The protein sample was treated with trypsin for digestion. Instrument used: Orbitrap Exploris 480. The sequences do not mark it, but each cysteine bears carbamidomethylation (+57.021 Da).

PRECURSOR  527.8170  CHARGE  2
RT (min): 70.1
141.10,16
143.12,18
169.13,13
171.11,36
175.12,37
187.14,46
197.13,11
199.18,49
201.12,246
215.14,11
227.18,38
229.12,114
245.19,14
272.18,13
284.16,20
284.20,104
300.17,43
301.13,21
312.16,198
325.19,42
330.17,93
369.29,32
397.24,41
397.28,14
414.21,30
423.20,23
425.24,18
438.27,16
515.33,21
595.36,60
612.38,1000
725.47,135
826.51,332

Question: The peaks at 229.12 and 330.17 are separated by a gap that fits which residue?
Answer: The peaks are 101.05 apart, matching threonine (T) with residue mass 101.05.

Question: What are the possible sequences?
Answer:
1. DLTIPNLLR	very strong

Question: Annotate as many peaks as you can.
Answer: 175.12: y1, 515.33: y4, 612.38: y5, 725.47: y6, 826.51: y7, 229.12: b2, 330.17: b3, 595.36: y5-NH3, 312.16: b3-H2O, 425.24: b4-H2O, 201.12: a2, 187.14: int(LT-CO), 197.13: int(LT-H2O), 199.18: int(LL-CO), 215.14: int(LT), 227.18: int(LL), 325.19: int(IPN), 438.27: int(IPNL)